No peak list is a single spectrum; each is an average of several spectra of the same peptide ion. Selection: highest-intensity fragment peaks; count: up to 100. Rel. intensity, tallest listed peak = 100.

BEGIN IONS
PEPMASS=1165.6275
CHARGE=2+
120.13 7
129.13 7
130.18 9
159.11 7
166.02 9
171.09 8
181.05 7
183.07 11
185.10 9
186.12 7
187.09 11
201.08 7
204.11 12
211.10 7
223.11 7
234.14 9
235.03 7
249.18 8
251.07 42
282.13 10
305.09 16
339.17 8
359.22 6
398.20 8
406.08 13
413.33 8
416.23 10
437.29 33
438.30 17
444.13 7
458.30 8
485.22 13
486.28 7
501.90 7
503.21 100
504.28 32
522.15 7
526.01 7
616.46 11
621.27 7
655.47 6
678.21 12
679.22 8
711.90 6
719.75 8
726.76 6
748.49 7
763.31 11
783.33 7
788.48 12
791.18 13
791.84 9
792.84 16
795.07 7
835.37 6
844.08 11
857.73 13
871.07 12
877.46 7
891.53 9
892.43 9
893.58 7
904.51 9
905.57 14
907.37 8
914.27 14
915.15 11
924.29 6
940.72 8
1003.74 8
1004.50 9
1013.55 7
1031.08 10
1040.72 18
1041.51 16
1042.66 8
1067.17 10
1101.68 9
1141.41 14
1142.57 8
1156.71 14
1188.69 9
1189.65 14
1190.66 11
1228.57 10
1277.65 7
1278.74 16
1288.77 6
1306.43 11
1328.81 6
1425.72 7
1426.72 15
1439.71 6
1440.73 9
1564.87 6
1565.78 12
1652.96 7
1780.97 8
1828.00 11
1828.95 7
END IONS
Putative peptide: LHWLQ(deam)LLHFHIGSMIPTTGK
Est. probability: 0.99
Monoisotopic mass: 2329.2405 Da
Matched intensity: 45%
Bond coverage: 13 of 19
Annotation: 120.13 [immonium F]; 129.13 [y1-H2O]; 159.11 [immonium W]; 187.09 [y2-NH3]; 204.11 [y2]; 223.11 [a2]; 251.07 [b2]; 305.09 [y3]; 406.08 [y4]; 437.29 [b3]; 485.22 [y5-H2O]; 503.21 [y5]; 504.28 [y5 isotope]; 522.15 [a4]; 616.46 [y6]; 877.46 [a7]; 891.53 [y9]; 905.57 [b7]; 1004.50 [y10]; 1013.55 [b17 2+]; 1040.72 [y18 2+]; 1141.41 [y11]; 1142.57 [y11 isotope]; 1156.71 [precursor-H2O 2+]; 1189.65 [b9]; 1190.66 [b9 isotope]; 1288.77 [y12]; 1425.72 [y13]; 1439.71 [b11]; 1565.78 [b13-H2O]; 1780.97 [y16]; 1828.00 [b15]; 1828.95 [b15 isotope]

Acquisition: The sample was taken from Zea mays. Fragmented by HCD. MS2 resolution: low (0.5 m/z tolerance).